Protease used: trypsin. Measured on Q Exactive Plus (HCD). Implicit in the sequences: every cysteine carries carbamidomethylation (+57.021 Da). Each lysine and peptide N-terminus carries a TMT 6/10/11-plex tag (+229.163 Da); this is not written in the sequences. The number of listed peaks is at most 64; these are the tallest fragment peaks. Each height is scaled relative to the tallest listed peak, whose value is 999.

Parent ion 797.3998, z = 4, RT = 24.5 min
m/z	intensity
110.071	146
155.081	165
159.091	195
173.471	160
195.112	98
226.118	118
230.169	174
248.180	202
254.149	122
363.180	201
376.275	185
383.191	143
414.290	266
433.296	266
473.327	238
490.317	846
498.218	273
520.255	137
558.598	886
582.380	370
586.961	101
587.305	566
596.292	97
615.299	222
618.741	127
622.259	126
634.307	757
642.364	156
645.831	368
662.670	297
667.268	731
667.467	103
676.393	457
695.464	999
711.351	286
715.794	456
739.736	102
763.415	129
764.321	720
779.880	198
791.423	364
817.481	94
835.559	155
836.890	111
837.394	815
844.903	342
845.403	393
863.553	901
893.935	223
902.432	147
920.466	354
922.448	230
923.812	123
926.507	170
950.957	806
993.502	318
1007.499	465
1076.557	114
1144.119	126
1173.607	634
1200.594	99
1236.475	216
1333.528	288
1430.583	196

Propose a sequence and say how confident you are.
KDDTQEDMHDIGGIPGVEDWGGK (near certain, 99%)

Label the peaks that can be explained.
{"y(1)": 376.275, "y(2)": 433.296, "y(3)": 490.317, "y(4)": 676.393, "y(5)": 791.423, "y(6)": 920.466, "y(8)": 1076.557, "y(9)": 1173.607, "y(9)^2": 587.305, "b(3)": 817.481, "b(7)^2": 645.831, "b(8)^2": 711.351, "b(9)^2": 779.880, "b(9)^3": 520.255, "b(10)^2": 837.394, "b(10)^3": 558.598, "b(11)^2": 893.935, "b(11)^3": 596.292, "b(12)^2": 922.448, "b(12)^3": 615.299, "b(13)^2": 950.957, "b(13)^3": 634.307, "b(14)^2": 1007.499, "int. PG": 155.081, "int. PGV": 254.149, "int. PGVE": 383.191, "int. PGVED": 498.218, "H immonium": 110.071, "W immonium": 159.091, "tag ion": 230.169}

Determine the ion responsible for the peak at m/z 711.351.
The peak at m/z 711.351 comes from b(8)^2, that is, the first 8 residues (KDDTQEDM), charge 2+.

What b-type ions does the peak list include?
b3, b7, b8, b9, b10, b11, b12, b13 and b14.